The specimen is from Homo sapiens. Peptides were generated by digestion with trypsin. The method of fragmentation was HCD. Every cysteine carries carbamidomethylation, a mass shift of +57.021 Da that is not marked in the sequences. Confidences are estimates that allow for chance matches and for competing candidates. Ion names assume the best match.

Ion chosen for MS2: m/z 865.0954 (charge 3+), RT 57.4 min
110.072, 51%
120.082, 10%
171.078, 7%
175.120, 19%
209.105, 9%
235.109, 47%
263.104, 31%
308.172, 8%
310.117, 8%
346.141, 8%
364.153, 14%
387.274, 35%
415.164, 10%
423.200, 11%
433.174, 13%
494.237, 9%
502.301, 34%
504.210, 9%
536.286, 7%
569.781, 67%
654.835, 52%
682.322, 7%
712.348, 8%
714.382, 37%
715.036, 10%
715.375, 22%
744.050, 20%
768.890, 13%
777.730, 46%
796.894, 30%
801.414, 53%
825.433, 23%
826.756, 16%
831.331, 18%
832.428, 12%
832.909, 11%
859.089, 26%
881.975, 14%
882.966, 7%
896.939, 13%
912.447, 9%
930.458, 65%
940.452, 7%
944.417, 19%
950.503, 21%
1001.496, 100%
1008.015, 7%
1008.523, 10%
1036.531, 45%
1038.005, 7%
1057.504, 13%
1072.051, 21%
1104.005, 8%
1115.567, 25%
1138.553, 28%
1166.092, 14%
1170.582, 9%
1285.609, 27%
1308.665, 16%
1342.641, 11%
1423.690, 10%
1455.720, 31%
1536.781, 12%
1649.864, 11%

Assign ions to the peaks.
1001.50 = y9+ | 569.78 = y10++ | 930.46 = y8+ | 801.41 = y7+ | 654.84 = y12++ | 110.07 = immonium H | 235.11 = a2+ | 777.73 = y22+++ | 1036.53 = y19++ | 714.38 = y6+ | 387.27 = y3+ | 502.30 = y4+ | 263.10 = b2+ | 1455.72 = b14+ | 796.89 = b15++ | 1138.55 = y10+ | 1285.61 = b12+ | 859.09 = p-H2O+++ | 1115.57 = y21++ | 825.43 = y15++ | 1072.05 = y20++ | 950.50 = y17++ | 744.05 = y21+++ | 944.42 = b9+ | 175.12 = y1+ | 831.33 = b8+ | 826.76 = y23+++ | 1308.67 = y12+ | 364.15 = b3+ | 1166.09 = y22++ | 881.98 = y16++ | 896.94 = b17++ | 433.17 = b4-H2O+ | 768.89 = y14++ | 1057.50 = b10+ | 1536.78 = y14+ | 423.20 = internal GDHI | 1342.64 = b13+ | 1649.86 = y15+ | 1423.69 = y13+ | 120.08 = immonium F | 1008.52 = y18++ isotope | 912.45 = y8-H2O+ | 504.21 = b5-H2O+ | 209.11 = internal HA | 1170.58 = b11+ | 712.35 = y13++ | 346.14 = b3-H2O+ | 1104.01 = b21++ | 308.17 = internal GLH | 310.12 = internal GDH | 1008.02 = y18++ | 940.45 = b18++

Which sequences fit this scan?
1. N[+0.9840]FTSAGDHIIIDGLHAESPDDLVR - 99%